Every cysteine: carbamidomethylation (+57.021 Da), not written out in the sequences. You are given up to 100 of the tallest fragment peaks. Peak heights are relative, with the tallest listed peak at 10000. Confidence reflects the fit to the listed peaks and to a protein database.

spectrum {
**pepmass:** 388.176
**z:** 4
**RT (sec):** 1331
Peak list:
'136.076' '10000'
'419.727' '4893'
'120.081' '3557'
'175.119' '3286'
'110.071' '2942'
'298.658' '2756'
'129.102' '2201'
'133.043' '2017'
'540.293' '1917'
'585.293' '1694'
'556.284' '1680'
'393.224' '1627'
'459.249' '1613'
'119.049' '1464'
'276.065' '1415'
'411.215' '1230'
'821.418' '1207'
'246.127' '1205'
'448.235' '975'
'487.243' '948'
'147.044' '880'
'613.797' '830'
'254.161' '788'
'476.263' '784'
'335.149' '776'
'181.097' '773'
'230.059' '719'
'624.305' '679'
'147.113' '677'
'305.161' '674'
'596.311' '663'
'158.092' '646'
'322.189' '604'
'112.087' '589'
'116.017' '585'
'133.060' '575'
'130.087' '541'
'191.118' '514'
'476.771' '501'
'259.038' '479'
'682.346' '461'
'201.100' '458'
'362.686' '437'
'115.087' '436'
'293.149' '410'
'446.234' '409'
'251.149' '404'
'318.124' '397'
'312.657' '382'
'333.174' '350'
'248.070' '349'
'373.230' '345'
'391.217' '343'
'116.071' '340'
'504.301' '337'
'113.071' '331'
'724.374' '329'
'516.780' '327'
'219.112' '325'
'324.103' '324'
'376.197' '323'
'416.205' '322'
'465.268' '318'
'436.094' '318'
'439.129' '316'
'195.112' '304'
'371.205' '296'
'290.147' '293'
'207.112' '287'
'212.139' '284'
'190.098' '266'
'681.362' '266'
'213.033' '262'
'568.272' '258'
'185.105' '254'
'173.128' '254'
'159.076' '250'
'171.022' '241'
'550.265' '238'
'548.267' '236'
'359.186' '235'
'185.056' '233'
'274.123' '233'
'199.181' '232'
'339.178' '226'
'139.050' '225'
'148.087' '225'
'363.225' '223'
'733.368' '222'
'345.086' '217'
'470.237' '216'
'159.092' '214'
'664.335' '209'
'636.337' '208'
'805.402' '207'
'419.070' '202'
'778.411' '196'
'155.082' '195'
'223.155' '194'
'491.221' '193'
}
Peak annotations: 175.119 y(1)+, 335.149 y(2)+, 448.235 y(3)+, 585.293 y(4)+, 293.149 y(4)++, 419.727 y(6)++, 556.284 y(8)++, 613.797 y(9)++, 324.103 b(2)+, 439.129 b(3)+, 158.092 y(1)-NH3+, 318.124 y(2)-NH3+, 568.272 y(4)-NH3+, 724.374 y(5)-NH3+, 362.686 y(5)-NH3++, 821.418 y(6)-NH3+, 411.215 y(6)-NH3++, 223.155 internal HL-CO, 246.127 internal CI-CO, 248.070 internal CD-CO, 251.149 internal HL, 254.161 internal PR, 274.123 internal CI, 276.065 internal CD, 436.094 internal CDC, 504.301 internal IPRH, 664.335 internal PRHLC, 110.071 imm(H), 112.087 imm(R-NH3), 133.043 imm(C(cam)), 136.076 imm(Y)
Putative peptide: YCDCIPRHLCR
Estimated confidence: very high
Formula: C63H100N22O18S3
Theoretical neutral mass: 1548.6748 Da
Intensity explained: 51%

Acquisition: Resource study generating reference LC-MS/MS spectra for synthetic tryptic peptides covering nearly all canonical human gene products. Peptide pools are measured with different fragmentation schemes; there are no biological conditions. Sample conditions: run type: standard. Acquired with HCD fragmentation. Source: synthetic peptides.